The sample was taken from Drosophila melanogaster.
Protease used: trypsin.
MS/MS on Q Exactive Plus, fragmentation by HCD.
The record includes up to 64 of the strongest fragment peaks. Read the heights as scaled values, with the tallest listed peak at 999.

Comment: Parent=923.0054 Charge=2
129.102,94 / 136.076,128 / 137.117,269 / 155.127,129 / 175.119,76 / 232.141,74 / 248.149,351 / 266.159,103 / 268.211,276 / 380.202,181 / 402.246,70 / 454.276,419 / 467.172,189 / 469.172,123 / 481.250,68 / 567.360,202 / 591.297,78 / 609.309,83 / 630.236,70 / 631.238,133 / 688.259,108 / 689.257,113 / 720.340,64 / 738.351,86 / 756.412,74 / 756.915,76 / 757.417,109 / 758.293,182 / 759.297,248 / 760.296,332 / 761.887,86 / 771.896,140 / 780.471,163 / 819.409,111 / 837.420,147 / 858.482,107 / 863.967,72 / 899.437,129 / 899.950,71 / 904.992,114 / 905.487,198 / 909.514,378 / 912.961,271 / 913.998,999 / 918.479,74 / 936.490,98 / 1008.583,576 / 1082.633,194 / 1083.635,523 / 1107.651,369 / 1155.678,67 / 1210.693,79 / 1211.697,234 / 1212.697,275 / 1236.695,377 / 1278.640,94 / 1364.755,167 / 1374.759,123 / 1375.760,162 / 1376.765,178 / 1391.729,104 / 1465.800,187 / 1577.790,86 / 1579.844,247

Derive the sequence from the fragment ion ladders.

Precursor m/z = 923.0054, charge = 2+, neutral mass = 1843.996 Da.

y ions read from the C-terminal end; the starting point is water plus a proton (19.018):
y1 155.127: +136.109 = K(+8.01)
y2 268.211: +113.084 = L/I
y(n) 454.276: +186.065 = a gap, perhaps W, or A + D, or E + G
y(n) 567.360: +113.084 = L/I
y(n) 780.471: +213.111 = a gap, perhaps G + R, or N + V
y(n) 909.514: +129.043 = E
y(n) 1008.583: +99.069 = V
y(n) 1107.651: +99.068 = V
y(n) 1236.695: +129.044 = E
y(n) 1364.755: +128.060 = Q
y(n) 1465.800: +101.045 = T
y(n) 1579.844: +114.044 = N
Gap from the last y ion to MH+: 265.16 = a gap, perhaps H + K

b ions, from the N-terminus, starting at a proton (1.007):
b2 266.159: +265.152 = a gap, perhaps H + K
b3 380.202: +114.043 = N
b4 481.250: +101.048 = T
b5 609.309: +128.059 = Q
b6 738.351: +129.042 = E
b7 837.420: +99.069 = V
b8 936.490: +99.070 = V
b(n) 1278.640: +342.150 = an unassigned stretch
b(n) 1391.729: +113.089 = L/I
b(n) 1577.790: +186.061 = a gap, perhaps W, or A + D, or E + G
Whole peptide (MH+, less water) minus the last b ion: 249.20 = an unassigned stretch

From these steps alone: [gap 265.152]NTQEVVE[gap 213.111]L[gap 186.061]LK[+8.0142]. L = Leu or Ile.

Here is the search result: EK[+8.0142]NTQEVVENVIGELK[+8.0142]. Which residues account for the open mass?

EK[+8.0142] accounts for the 265.152 gap (calc. 265.152).
NV accounts for the 213.111 gap (calc. 213.111).
GE accounts for the 186.061 gap (calc. 186.064).
Its calculated mass is 1843.986 Da, and the precursor gives 1843.996.

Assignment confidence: very strong
Assignments: precursor-18^2+ 913.998, y9 1008.583, y4 454.276, y8 909.514, y11 1236.695, y10 1107.651, b2-18 248.149, y2 268.211, y1-18 137.117, y14 1579.844, y5 567.360, y13 1465.800, b3 380.202, y12 1364.755, y7 780.471, b7 837.420, y1 155.127, b7-18 819.409, y15^2+ 858.482, b12 1391.729, b2 266.159, b8 936.490, b11 1278.640, b14 1577.790, b6 738.351, b5 609.309, b5-18 591.297, b8-18 918.479, b4 481.250, b6-18 720.340